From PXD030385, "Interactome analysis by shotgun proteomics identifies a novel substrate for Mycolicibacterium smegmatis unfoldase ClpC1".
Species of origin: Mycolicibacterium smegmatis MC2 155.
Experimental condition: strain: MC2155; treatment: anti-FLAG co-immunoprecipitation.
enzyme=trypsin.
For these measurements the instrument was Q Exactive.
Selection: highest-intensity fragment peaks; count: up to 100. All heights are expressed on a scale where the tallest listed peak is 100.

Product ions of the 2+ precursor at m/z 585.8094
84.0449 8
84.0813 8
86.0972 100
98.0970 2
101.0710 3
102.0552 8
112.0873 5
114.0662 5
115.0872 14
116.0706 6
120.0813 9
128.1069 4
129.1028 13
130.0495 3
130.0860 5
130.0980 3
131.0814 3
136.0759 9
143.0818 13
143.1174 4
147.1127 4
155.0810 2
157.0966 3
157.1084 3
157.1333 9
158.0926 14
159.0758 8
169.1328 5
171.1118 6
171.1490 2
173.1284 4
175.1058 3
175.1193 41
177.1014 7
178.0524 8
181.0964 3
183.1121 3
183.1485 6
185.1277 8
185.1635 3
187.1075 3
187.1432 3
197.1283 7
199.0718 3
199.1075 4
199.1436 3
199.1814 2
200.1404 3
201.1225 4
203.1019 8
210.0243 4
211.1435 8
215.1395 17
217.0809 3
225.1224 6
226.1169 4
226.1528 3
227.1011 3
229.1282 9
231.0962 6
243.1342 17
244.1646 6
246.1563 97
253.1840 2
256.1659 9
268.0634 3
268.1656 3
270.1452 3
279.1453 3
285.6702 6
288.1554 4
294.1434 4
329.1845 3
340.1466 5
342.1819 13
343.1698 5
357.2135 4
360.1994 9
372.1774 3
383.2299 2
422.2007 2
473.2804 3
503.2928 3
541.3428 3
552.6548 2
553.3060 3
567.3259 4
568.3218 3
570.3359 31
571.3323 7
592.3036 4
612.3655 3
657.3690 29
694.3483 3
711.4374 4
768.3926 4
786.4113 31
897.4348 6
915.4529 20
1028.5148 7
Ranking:
* AALEESPLGGAR (near certain, 99%)
Molecular formula: C49H83N15O18
Bonds covered: 9 of 11
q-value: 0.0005
Interpreted peaks:
175.1193 → y1 +R
246.1563 → y2 +A
360.1994 → y4 +GG
473.2804 → y5 +L
570.3359 → y6 +P
285.6702 → y6²⁺
657.3690 → y7 +S
329.1845 → y7²⁺
786.4113 → y8 +E
915.4529 → y9 +E
143.0818 → b2 +AA
256.1659 → b3 +L
157.1084 → y1-H2O
158.0926 → y1-NH3
229.1282 → y2-NH3
343.1698 → y4-NH3
553.3060 → y6-NH3
897.4348 → y9-H2O
115.0872 → a2
143.1174 → int. LG-CO
157.1333 → int. AL-CO
171.1118 → int. LG
183.1485 → int. PL-CO
185.1277 → int. AL
199.0718 → int. ES-H2O
211.1435 → int. PL
215.1395 → int. LE-CO
217.0809 → int. ES
225.1224 → int. LE-H2O
243.1342 → int. LE
268.1656 → int. PLG
372.1774 → int. LEE
84.0449 → imm(E-H2O)
86.0972 → imm(L/I)
102.0552 → imm(E)
112.0873 → imm(R-NH3)